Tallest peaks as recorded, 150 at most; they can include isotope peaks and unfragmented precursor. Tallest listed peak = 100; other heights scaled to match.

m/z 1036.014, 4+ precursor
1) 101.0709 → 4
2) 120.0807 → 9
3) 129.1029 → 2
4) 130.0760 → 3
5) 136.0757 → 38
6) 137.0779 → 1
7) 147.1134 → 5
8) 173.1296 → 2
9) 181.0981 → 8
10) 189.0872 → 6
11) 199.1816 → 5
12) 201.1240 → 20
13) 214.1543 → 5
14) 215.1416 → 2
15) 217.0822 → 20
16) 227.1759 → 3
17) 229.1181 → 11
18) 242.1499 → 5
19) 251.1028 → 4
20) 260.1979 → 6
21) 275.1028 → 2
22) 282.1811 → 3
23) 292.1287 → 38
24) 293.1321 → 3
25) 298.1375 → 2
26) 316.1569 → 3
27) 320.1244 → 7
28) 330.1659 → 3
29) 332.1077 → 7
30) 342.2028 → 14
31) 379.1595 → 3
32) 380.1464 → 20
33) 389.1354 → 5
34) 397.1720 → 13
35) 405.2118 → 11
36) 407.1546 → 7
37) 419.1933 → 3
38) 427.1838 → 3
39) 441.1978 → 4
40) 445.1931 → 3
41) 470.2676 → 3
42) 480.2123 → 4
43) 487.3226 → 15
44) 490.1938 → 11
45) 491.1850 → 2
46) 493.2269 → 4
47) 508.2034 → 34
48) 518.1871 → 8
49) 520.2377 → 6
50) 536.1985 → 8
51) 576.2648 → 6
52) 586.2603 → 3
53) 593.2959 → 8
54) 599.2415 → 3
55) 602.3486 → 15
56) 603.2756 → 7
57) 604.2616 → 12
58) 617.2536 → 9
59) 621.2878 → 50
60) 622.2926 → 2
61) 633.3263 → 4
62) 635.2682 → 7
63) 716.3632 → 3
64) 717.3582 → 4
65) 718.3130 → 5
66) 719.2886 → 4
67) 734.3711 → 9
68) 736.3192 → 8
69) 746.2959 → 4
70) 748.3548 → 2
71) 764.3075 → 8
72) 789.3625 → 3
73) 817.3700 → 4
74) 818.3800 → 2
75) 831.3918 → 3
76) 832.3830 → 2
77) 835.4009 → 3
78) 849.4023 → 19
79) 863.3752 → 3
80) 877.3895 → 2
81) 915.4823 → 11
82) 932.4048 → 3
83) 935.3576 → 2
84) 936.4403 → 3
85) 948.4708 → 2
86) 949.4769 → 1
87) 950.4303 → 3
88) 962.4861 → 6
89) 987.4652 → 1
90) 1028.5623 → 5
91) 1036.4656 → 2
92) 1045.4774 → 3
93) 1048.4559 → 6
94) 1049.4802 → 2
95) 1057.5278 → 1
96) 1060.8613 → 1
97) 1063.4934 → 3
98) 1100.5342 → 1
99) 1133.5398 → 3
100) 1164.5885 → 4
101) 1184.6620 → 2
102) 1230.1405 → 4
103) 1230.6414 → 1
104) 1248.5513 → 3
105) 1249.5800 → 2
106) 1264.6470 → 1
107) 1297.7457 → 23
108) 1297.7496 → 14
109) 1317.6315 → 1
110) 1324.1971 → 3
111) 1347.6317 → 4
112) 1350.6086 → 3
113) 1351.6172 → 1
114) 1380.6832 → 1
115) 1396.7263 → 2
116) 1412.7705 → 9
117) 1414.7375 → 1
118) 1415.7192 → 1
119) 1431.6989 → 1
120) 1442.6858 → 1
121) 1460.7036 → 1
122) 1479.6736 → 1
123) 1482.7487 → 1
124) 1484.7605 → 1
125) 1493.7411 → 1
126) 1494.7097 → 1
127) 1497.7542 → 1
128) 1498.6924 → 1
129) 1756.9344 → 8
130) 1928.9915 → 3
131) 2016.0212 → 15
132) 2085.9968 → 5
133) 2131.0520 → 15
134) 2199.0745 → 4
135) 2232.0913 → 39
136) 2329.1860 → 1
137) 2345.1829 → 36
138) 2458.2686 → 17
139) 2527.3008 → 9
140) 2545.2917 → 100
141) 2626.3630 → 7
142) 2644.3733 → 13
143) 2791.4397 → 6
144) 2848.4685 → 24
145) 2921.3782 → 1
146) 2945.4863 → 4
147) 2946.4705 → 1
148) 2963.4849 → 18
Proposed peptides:
* TDYQLIDISEDGFVSLLTDSGDTKDDLRLPTDDNLLK (prob. 99%)
Share of listed intensity explained: 77%; Backbone bonds with an ion: 28 of 36; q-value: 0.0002; From protein: Eukaryotic translation initiation factor 5A (E5676_scaffold134G001220, A0A5D3D8W1); Location: 89-125; Species: Cucumis melo; Observed mass: 4140.027 Da
Matched peaks:
- 101.0709: immonium Q
- 120.0807: immonium F
- 129.1029: y1-H2O
- 136.0757: immonium Y
- 137.0779: immonium Y 13C
- 147.1134: y1
- 173.1296: internal IS-CO
- 189.0872: a2
- 199.1816: internal LI-CO
- 201.1240: internal IS
- 214.1543: internal QL-CO
- 217.0822: b2
- 227.1759: internal LI
- 229.1181: internal ID
- 242.1499: internal QL
- 260.1979: y2
- 292.1287: internal YQ
- 293.1321: internal YQ 13C
- 320.1244: internal DGF
- 330.1659: internal ISE
- 332.1077: internal SED
- 342.2028: internal LID
- 380.1464: b3
- 405.2118: internal YQL
- 407.1546: internal DYQ
- 419.1933: internal DGFV
- 445.1931: internal DISE
- 480.2123: a4
- 487.3226: y4
- 490.1938: b4-H2O
- 508.2034: b4
- 520.2377: internal DYQL
- 593.2959: a5
- 602.3486: y5
- 603.2756: b5-H2O
- 604.2616: b5-NH3
- 621.2878: b5
- 622.2926: b5 13C
- 716.3632: b6-H2O
- 734.3711: b6
- 831.3918: b7-H2O
- 832.3830: b7-NH3
- 849.4023: b7
- 915.4823: y8
- 962.4861: b8
- 1028.5623: y9
- 1057.5278: y19-NH3++
- 1164.5885: y21-NH3++
- 1184.6620: y10
- 1264.6470: y23-NH3++
- 1297.7457: y11
- 1350.6086: b12
- 1351.6172: b12 13C
- 1412.7705: y12
- 1415.7192: y26-H2O++
- 1479.6736: b13-H2O
- 1756.9344: y15
- 1928.9915: y17
- 2016.0212: y18
- 2131.0520: y19
- 2232.0913: y20
- 2345.1829: y21
- 2458.2686: y22
- 2527.3008: y23-H2O
- 2545.2917: y23
- 2626.3630: y24-H2O
- 2644.3733: y24
- 2791.4397: y25
- 2848.4685: y26
- 2945.4863: y27-H2O
- 2946.4705: y27-H2O 13C
- 2963.4849: y27

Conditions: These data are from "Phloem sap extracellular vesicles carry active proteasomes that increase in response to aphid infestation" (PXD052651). Sample source (organism): Cucumis melo var. momordica. The proteins underwent trypsin digestion. Instrument used: TripleTOF 5600.